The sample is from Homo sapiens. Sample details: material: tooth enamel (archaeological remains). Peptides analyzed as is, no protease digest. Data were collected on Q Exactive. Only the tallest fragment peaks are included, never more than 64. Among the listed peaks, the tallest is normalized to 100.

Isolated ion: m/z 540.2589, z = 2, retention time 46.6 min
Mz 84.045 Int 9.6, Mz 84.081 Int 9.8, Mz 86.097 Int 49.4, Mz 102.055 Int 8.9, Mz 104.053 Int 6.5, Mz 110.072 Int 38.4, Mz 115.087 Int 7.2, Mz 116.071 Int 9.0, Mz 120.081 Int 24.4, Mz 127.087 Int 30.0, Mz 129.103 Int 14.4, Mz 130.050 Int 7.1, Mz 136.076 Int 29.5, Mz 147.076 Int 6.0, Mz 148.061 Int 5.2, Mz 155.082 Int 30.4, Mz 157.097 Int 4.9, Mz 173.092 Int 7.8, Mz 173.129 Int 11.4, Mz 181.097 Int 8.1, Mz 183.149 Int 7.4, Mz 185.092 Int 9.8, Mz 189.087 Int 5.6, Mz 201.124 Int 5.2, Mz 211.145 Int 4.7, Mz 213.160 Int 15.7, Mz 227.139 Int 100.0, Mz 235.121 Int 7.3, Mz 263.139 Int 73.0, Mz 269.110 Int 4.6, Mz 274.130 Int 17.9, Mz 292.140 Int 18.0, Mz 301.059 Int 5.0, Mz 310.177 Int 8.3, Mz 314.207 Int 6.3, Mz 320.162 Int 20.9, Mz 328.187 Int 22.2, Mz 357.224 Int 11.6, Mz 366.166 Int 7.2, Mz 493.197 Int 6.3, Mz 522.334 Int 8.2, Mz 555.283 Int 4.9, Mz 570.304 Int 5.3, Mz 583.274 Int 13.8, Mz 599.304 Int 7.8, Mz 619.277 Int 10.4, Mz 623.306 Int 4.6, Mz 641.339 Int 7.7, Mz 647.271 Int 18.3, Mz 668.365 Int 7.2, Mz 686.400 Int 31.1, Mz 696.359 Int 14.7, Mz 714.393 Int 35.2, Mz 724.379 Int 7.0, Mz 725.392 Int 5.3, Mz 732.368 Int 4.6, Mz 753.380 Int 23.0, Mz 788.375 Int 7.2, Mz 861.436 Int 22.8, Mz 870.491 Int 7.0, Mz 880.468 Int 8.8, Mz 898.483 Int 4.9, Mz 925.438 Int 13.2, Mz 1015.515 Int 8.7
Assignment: GPHM[Oxidation]AHLGPF
Probability correct: 0.99
Modified residues: oxidation on M4 | Theoretical neutral mass: 1078.5018 Da | Precursor mass error: +1.3 ppm | Matched intensity: 48% | Backbone bonds with an ion: 7 of 9 | Protein match: Enamelin (ENAM, Q9NRM1) | Protein positions: 68-77 | Precursor neutral mass: 1078.503 Da | Order taken from the database: G1-P2, P9-F10
Assigned peaks: y2 263.139, Imm-L/I 86.097, Imm-H 110.072, b2 155.082, a2 127.087, Imm-F 120.081, b8-CH4SO 753.380, y8-CH4SO 861.436, y3 320.162, b6 647.271, b3 292.140, b3-H2O 274.130, b7-CH4SO 696.359, b6-CH4SO 583.274, y8 925.438, a6 619.277, y6 641.339, y7 788.375, y7-CH4SO 724.379, Imm-M 104.053, int. HM[Oxidation]AH 493.197, y5 570.304